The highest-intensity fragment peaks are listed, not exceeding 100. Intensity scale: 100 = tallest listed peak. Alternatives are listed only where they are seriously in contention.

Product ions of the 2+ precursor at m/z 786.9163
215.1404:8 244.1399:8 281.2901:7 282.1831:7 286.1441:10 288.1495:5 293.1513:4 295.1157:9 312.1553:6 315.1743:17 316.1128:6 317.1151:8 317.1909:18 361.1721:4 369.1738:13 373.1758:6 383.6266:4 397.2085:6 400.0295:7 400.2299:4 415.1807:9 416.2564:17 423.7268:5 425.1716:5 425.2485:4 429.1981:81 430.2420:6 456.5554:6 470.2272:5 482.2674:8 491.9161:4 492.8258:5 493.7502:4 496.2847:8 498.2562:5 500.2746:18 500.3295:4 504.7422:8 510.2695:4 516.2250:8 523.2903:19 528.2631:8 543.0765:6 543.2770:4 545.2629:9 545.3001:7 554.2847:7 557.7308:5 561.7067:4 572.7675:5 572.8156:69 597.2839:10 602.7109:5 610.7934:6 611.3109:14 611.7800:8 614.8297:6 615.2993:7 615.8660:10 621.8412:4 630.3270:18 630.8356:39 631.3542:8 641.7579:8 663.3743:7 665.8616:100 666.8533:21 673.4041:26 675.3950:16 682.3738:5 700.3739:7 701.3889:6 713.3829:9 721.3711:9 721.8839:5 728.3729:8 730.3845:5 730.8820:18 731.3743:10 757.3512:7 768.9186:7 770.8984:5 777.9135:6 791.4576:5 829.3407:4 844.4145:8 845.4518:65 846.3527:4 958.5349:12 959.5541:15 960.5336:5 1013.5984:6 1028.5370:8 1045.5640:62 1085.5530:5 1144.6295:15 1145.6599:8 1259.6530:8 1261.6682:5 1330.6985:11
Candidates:
- LEADVSLGDKEVAAR | near certain
Modifications: none
Formula: C66H113N19O25
Precursor mass error: +1.6 ppm
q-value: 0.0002
From protein: PDZ domain-containing protein (JEQ12_008109, A0A835ZS56)
Protein's organism: Ovis aries
Stretches of unproven order: G8-D9, A13-R15
Explained peaks: 317.1909 y3+, 416.2564 y4+, 545.3001 y5+, 673.4041 y6+, 845.4518 y8+, 958.5349 y9+, 1045.5640 y10+, 523.2903 y10++, 1144.6295 y11+, 572.8156 y11++, 1259.6530 y12+, 630.3270 y12++, 1330.6985 y13+, 665.8616 y13++, 730.3845 y14++, 429.1981 b4+, 528.2631 b5+, 615.2993 b6+, 728.3729 b7+, 1028.5370 b10+, 721.3711 y14-H2O++, 597.2839 b6-H2O+, 215.1404 a2+, 500.2746 a5+, 777.9135 prec-H2O++, 316.1128 internal EAD, 415.1807 internal EADV

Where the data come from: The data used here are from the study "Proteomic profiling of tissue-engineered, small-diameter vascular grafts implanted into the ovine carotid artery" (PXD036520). The sample under study is from Ovis aries. Digestion enzyme: trypsin. MS instrument: timsTOF Pro.